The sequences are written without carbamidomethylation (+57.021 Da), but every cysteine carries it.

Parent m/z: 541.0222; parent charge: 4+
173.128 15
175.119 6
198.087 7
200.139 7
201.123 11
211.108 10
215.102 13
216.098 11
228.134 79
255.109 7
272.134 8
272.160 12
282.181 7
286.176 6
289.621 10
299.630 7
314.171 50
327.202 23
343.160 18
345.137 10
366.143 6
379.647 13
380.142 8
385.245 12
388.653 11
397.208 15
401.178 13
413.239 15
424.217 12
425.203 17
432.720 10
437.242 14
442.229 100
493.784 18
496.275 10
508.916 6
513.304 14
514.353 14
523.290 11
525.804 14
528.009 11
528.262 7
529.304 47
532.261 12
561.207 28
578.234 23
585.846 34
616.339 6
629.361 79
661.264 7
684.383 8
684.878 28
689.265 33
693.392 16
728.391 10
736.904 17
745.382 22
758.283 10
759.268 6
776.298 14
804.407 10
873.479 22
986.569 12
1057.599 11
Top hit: DRECQSQSLALKEQNNLK
Assignment confidence: 99%
Theoretical neutral mass: 2160.0593 Da; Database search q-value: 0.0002; Protein match: Zinc finger protein 8 (ZNF8, P17098); Protein positions: 140-157; Organism: Homo sapiens; Order not shown by the fragments: D1-R2, Q14-K18
Ions assigned: 629.361: y11++; 228.134: internal NL; 529.304: y9++; 585.846: y10++; 689.265: b5; 561.207: b4; 684.878: y12-NH3++; 873.479: y7; 745.382: y6; 493.784: y8++; 736.904: y13++; 693.392: y12++; 173.128: internal SL-CO; 776.298: b6; 437.242: y7++; 379.647: b6-H2O++; 401.178: b3; 385.245: internal SLAL; 986.569: y8; 272.160: internal SLA; 201.123: internal SL; 388.653: b6++; 216.098: internal QS; 1057.599: y9; 728.391: y13-NH3++; 345.137: b5++; 758.283: b6-H2O; 684.383: y12-H2O++; 380.142: b6-NH3++; 272.134: b2; 200.139: internal NL-CO; 255.109: b2-NH3; 198.087: internal QS-H2O; 759.268: b6-NH3; 616.339: y5

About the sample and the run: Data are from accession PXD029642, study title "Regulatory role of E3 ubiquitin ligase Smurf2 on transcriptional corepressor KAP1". In terms of species, the sample is from Homo sapiens. Sample conditions: strain: HEK293T; material: cells; genotype: FLAG-KAP1 overexpression. The digest was prepared with trypsin. Setup: Q Exactive, HCD.